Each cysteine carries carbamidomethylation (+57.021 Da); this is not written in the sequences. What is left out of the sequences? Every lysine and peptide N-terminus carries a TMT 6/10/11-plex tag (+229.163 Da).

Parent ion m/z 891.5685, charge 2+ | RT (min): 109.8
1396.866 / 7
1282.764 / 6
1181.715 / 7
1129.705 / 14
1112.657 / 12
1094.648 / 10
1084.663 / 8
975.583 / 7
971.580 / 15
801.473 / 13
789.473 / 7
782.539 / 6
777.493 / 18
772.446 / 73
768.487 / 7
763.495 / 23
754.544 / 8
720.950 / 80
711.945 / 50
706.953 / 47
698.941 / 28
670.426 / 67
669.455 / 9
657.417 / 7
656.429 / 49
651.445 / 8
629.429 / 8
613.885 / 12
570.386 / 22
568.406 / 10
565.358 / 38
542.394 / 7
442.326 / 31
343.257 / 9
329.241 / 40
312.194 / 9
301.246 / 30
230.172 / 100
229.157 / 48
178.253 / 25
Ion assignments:
m/z 229.157: y2
m/z 230.172: whole tag
m/z 301.246: a1
m/z 312.194: int PLT
m/z 329.241: b1
m/z 442.326: b2
m/z 542.394: a3
m/z 565.358: b6 2+
m/z 568.406: int KPL
m/z 570.386: b3
m/z 613.885: b7 2+
m/z 657.417: b4
m/z 669.455: int KPLT
m/z 670.426: b8 2+
m/z 711.945: b9-H2O 2+
m/z 720.950: b9 2+
m/z 768.487: b10-H2O 2+
m/z 772.446: b5
m/z 777.493: b10 2+
m/z 1129.705: b6
Assignment: VLQSDKPLTIPL
Confidence: secure, 99%
Molecular formula: C77[13C]8H146N16[15N]2O22 | Theoretical neutral mass: 1781.1068 Da | Error: +8.8 ppm | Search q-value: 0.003 | Measured neutral mass: 1781.122 Da | Termini: one end was not made by the enzyme | Residues whose order the peaks leave open: P11-L12

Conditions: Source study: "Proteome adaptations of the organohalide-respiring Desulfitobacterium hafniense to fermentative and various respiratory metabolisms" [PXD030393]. The sample material stems from Desulfitobacterium hafniense DCB-2. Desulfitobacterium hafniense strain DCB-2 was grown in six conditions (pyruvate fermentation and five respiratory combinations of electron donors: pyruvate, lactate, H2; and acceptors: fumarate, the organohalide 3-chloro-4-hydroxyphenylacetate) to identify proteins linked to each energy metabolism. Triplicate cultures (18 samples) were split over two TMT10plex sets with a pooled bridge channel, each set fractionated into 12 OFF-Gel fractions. Recorded for this sample: strain: DCB-2; material: cells; extract: OFF-Gel peptide fraction; fraction: 06. Digest: trypsin. For these measurements the instrument was Orbitrap Fusion Lumos and fragmentation was done by HCD.